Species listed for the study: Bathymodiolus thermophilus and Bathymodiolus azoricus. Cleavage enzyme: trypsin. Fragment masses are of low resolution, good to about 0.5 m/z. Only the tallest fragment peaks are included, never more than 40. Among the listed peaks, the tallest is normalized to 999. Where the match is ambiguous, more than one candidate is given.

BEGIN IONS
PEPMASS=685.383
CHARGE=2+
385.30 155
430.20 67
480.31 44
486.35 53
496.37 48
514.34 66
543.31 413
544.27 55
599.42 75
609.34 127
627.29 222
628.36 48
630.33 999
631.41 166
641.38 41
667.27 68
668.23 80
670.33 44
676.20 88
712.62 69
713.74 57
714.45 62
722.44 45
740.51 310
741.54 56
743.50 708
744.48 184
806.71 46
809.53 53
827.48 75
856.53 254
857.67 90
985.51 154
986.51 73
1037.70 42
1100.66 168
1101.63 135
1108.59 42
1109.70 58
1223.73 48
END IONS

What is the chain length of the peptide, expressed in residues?
Length: 13 residues.

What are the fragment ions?
- 543.31: y_5
- 630.33: y_6 +S
- 743.50: y_7 +L
- 856.53: y_8 +I
- 985.51: y_9 +E
- 1100.66: y_10 +D
- 385.30: b_4
- 514.34: b_5 +E
- 627.29: b_6 +I
- 740.51: b_7 +L
- 827.48: b_8 +S
- 1037.70: b_10 +PL
- 1108.59: b_11 +A
- 1223.73: b_12 +D
- 496.37: b_5-H2O
- 609.34: b_6-H2O
- 722.44: b_7-H2O
- 809.53: b_8-H2O
- 486.35: a_5
- 599.42: a_6
- 676.20: p-H2O++
- 544.27: y_5 13C
- 628.36: b_6 13C
- 631.41: y_6 13C
- 741.54: b_7 13C
- 744.48: y_7 13C
- 857.67: y_8 13C
- 986.51: y_9 13C
- 1101.63: y_10 13C

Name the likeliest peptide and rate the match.
LGVDEILSPLADK 99%

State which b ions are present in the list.
b4, b5, b6, b7, b8, b10, b11 and b12.

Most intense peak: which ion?
The peak at m/z 630.33 is assigned to y_6, which represents the last 6 residues (SPLADK), charge 1+.